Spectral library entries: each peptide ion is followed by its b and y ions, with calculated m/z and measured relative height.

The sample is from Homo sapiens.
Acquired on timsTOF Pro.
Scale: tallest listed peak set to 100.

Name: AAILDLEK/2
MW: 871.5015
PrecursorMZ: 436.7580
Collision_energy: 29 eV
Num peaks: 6
276.155 100 y2
389.239 81 y3
504.266 57 y4
617.350 51 y5
730.435 65 y6
801.472 36 y7

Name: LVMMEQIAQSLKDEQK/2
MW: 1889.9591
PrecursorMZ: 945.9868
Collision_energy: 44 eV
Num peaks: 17
275.171 50 y2
344.200 59 b3
404.214 47 y3
519.241 43 y4
604.283 32 b5
647.336 62 y5
732.342 100 b6
760.420 27 y6
847.452 35 y7
916.463 47 b8
975.511 28 y8
1044.522 10 b9
1046.548 54 y9
1131.554 6 b10
1416.733 32 y12
1487.760 41 b13
1547.773 49 y13

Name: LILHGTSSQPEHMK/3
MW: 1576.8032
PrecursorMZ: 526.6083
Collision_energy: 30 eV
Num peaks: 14
227.175 74 b2
415.212 30 y3
477.318 51 b4
582.306 34 b11++
619.783 86 y11++
635.388 50 b6
641.308 100 y5
676.325 64 y12++
722.420 55 b7
769.366 34 y6
809.452 24 b8
856.398 40 y7
937.510 72 b9
1044.478 38 y9

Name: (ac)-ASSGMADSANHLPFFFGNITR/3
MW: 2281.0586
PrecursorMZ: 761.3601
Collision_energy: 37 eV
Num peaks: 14
288.119 36 b3
345.140 6 b4
560.315 36 y5
707.383 100 y6
731.883 26 y12++
854.452 29 y7
903.950 57 y16++
969.470 25 y17++
997.981 65 y18++
1001.520 40 y8
1041.497 98 y19++
1085.013 80 y20++
1098.573 20 y9
1211.657 36 y10

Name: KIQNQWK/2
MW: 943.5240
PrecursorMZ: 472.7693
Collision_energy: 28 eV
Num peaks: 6
333.192 74 y2
484.288 83 b4
575.294 68 y4
703.352 100 y5
798.426 56 b6
816.436 95 y6